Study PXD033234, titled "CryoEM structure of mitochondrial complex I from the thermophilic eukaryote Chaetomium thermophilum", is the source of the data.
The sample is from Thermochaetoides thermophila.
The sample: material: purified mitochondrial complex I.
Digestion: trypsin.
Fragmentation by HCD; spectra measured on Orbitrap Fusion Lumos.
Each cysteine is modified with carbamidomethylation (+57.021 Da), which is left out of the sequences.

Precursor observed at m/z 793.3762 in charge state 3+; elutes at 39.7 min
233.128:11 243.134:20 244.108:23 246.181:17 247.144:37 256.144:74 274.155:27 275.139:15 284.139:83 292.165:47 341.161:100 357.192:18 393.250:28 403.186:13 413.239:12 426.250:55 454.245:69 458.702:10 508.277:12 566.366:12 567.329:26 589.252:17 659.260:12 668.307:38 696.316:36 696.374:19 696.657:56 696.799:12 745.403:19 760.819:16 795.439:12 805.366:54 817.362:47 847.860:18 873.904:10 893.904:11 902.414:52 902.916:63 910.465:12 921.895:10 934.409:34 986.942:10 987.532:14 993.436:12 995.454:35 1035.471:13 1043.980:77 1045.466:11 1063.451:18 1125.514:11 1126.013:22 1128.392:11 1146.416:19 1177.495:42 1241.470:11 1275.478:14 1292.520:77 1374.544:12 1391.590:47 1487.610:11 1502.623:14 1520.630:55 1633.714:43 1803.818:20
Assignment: KYPWGIIEVDNEEHCDFVK
Confidence: 0.99
Other contenders: n/a
Elemental formula: C108H156N26O33S
Theoretical neutral mass: 2377.1049 Da
Precursor mass error: +0.8 ppm
Matched intensity: 82%
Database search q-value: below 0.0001
Protein match: Septin-like protein (CTHT_0032480, G0S572)
Residues: 428-446
Observed mass: 2377.107 Da
Annotated peaks: int. IE at 243.134 | int. WG at 244.108 | y2 at 246.181 | int. FV at 247.144 | int. PW-CO at 256.144 | b2-H2O at 274.155 | b2-NH3 at 275.139 | int. PW at 284.139 | b2 at 292.165 | int. PWG at 341.161 | int. WGI at 357.192 | y3 at 393.250 | y6++ at 403.186 | int. GIIE at 413.239 | int. PWGI at 454.245 | y7-H2O++ at 458.702 | y4 at 508.277 | int. PWGII at 567.329 | y9++ at 589.252 | y5 at 668.307 | int. PWGIIE at 696.374 | b6 at 745.403 | y12++ at 760.819 | y6 at 805.366 | y13++ at 817.362 | y14++ at 873.904 | y15-NH3++ at 893.904 | y15++ at 902.414 | y15++ iso1 at 902.916 | y7 at 934.409 | y16-NH3++ at 986.942 | b8 at 987.532 | b16++ at 993.436 | y16++ at 995.454 | y17-NH3++ at 1035.471 | y17++ at 1043.980 | y8 at 1063.451 | y18++ at 1125.514 | y18++ iso1 at 1126.013 | y9 at 1177.495 | y10 at 1292.520 | y11 at 1391.590 | y12-H2O at 1502.623 | y12 at 1520.630 | y13 at 1633.714 | y15 at 1803.818